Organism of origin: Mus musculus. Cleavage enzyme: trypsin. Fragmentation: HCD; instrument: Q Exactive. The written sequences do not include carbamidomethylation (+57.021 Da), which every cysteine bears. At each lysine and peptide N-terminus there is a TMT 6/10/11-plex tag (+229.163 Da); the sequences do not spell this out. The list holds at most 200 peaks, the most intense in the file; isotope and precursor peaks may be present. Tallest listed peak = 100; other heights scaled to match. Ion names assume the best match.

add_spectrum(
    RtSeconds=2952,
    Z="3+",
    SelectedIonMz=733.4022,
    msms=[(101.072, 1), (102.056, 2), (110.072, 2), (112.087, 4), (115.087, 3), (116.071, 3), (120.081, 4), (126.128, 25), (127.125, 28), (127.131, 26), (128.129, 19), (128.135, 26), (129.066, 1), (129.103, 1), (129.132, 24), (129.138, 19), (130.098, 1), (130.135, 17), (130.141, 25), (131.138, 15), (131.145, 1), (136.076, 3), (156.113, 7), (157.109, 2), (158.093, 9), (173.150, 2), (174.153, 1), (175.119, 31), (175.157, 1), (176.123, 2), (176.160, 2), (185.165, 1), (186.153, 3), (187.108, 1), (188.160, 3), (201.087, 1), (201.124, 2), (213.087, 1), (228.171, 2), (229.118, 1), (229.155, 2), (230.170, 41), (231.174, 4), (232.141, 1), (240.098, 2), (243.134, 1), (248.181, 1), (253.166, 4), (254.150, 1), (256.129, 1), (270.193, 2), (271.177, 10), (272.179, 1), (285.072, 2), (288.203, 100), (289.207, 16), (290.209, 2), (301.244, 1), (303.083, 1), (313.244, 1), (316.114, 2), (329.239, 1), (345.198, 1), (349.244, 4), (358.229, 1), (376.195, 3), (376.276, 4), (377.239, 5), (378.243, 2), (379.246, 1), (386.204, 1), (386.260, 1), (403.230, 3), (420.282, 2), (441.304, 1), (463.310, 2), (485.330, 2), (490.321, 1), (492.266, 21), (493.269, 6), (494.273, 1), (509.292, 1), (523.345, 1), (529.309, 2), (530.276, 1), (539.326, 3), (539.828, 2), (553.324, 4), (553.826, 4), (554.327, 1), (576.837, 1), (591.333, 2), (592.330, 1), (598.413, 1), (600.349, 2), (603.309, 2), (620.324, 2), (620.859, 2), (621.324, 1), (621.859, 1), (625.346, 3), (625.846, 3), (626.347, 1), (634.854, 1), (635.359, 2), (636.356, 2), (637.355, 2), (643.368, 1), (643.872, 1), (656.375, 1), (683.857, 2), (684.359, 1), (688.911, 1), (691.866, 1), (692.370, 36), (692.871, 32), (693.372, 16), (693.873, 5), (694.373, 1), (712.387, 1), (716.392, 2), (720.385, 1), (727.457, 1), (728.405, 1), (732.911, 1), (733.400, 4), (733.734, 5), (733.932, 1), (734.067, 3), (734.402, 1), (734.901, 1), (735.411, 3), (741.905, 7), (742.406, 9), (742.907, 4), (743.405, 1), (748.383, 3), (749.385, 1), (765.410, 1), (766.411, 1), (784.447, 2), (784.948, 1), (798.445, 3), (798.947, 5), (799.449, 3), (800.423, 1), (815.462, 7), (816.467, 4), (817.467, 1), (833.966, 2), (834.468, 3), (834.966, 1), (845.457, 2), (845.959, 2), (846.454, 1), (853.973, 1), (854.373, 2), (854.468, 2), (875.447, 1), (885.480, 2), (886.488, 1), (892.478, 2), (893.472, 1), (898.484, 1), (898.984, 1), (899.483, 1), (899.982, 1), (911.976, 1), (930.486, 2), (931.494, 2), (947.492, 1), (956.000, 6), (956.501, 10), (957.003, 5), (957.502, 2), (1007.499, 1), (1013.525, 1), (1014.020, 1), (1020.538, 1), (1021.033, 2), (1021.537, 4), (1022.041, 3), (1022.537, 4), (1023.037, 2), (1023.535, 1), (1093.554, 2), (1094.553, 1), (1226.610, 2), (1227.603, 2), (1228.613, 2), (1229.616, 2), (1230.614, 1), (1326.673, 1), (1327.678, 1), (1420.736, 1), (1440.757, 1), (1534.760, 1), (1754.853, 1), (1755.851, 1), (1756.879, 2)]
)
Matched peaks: 288.20 [y2] | 230.17 [intact tag] | 692.37 [b7 2+] | 692.87 [b7 2+ isotope] | 175.12 [y1] | 127.13 [reporter ion] | 128.14 [reporter ion] | 127.13 [reporter ion] | 126.13 [reporter ion] | 130.14 [reporter ion] | 129.13 [reporter ion] | 492.27 [b2] | 129.14 [reporter ion] | 128.13 [reporter ion] | 130.14 [reporter ion] | 289.21 [y2 isotope] | 693.37 [b7 2+ 2nd isotope] | 131.14 [reporter ion] | 271.18 [y2-NH3] | 956.50 [b12 2+ isotope] | 158.09 [y1-NH3] | 742.41 [b8 2+ isotope] | 741.91 [b8 2+] | 815.46 [y7] | 493.27 [b2 isotope] | 956.00 [b12 2+] | 798.95 [b9 2+ isotope] | 957.00 [b12 2+ 2nd isotope] | 377.24 [b1] | 733.73 [prec 3+ isotope] | 693.87 [b7 2+ 3rd isotope] | 231.17 [intact tag isotope] | 120.08 [immonium F] | 553.32 [b5 2+] | 349.24 [a1] | 733.40 [prec 3+] | 816.47 [y7 isotope] | 112.09 [immonium R-NH3] | 742.91 [b8 2+ 2nd isotope] | 553.83 [b5 2+ isotope] | 403.23 [y3] | 798.45 [b9 2+] | 834.47 [b10 2+ isotope] | 136.08 [immonium Y] | 799.45 [b9 2+ 2nd isotope] | 734.07 [prec 3+ 2nd isotope] | 748.38 [b4] | 201.12 [internal-DL-CO] | 157.11 [y1-H2O] | 957.50 [b12 2+ 3rd isotope] | 620.32 [b3] | 833.97 [b10 2+] | 930.49 [y8] | 176.12 [y1 isotope] | 683.86 [b7-NH3 2+] | 845.46 [y12-NH3 2+] | 316.11 [internal-AED] | 1093.55 [y9] | 102.06 [immonium E] | 603.31 [y5] | 636.36 [internal-KYD] | 854.47 [y12 2+ isotope] | 270.19 [y2-H2O] | 845.96 [y12-NH3 2+ isotope] | 378.24 [b1 isotope] | 290.21 [y2 2nd isotope] | 931.49 [y8 isotope] | 716.39 [y6] | 720.39 [a4] | 853.97 [y12 2+] | 749.39 [b4 isotope] | 834.97 [b10 2+ 2nd isotope] | 846.45 [y12-NH3 2+ 2nd isotope] | 554.33 [b5 2+ 2nd isotope] | 494.27 [b2 2nd isotope] | 201.09 [internal-AE] | 734.40 [prec 3+ 3rd isotope] | 101.07 [immonium Q] | 684.36 [b7-NH3 2+ isotope] | 1094.55 [y9 isotope] | 817.47 [y7 2nd isotope] | 272.18 [y2-NH3 isotope] | 621.32 [b3 isotope] | 899.48 [b11 2+ 2nd isotope] | 947.49 [b12-NH3 2+] | 898.98 [b11 2+ isotope] | 634.85 [b6 2+] | 899.98 [b11 2+ 3rd isotope] | 386.20 [y3-NH3] | 131.15 [reporter ion] | 743.41 [b8 2+ 3rd isotope] | 898.48 [b11 2+] | 229.12 [internal-DL] | 379.25 [b1 2nd isotope]
Proposed peptides:
#1 FDQQKYDVIAEDLR, confident, 99%
Mods: only the fixed ones
Chemical formula: C93[13C]8H158N22[15N]2O30
Monoisotopic mass: 2197.1785 Da
Precursor mass error: +2.9 ppm
Neutral mass: 2197.185 Da
Order taken from the database: none